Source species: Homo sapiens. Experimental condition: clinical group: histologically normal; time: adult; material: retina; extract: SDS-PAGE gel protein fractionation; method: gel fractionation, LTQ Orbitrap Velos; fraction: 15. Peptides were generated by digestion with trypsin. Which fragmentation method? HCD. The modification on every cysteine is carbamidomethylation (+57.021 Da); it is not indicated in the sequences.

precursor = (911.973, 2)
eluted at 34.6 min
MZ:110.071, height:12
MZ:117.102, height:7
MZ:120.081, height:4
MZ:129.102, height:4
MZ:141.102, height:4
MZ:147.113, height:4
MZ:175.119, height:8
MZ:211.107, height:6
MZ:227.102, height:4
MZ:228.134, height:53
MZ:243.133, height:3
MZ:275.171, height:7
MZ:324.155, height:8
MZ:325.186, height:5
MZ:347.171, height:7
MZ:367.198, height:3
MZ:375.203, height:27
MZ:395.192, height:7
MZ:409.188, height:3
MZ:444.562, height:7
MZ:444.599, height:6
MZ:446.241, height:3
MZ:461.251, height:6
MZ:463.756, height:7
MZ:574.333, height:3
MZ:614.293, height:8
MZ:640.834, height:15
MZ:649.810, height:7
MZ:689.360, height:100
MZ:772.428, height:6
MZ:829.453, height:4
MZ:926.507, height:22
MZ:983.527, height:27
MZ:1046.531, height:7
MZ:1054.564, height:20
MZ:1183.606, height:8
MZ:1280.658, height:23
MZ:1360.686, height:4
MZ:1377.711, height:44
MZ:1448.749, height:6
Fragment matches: 689.360 = y14^2, 228.134 = b2, 1377.711 = y14, 983.527 = y10, 375.203 = b3, 1280.658 = y13, 926.507 = y9, 1054.564 = y11, 640.834 = y13^2, 1183.606 = y12, 324.155 = PPE internal, 175.119 = y1, 395.192 = APPE internal, 463.756 = y9^2, 347.171 = QFA internal, 772.428 = y7, 211.107 = b2-17, 1448.749 = y15, 829.453 = y8, 227.102 = PE internal, 120.081 = immonium F, 1360.686 = y14-17, 446.241 = b4
Possible sequences:
  VQFAPPEAGPGPSAQTIR - 0.99
Modifications: none | Molecular formula: C81H127N23O25 | Calculated mass: 1821.9373 Da | Matched intensity: 81% | Bond coverage: 11 of 17 | Protein: Arrestin-C (ARR3, P36575) | Position in protein: 168-185 | Observed mass: 1821.931 Da | Order not shown by the fragments: V1-Q2, P12-I17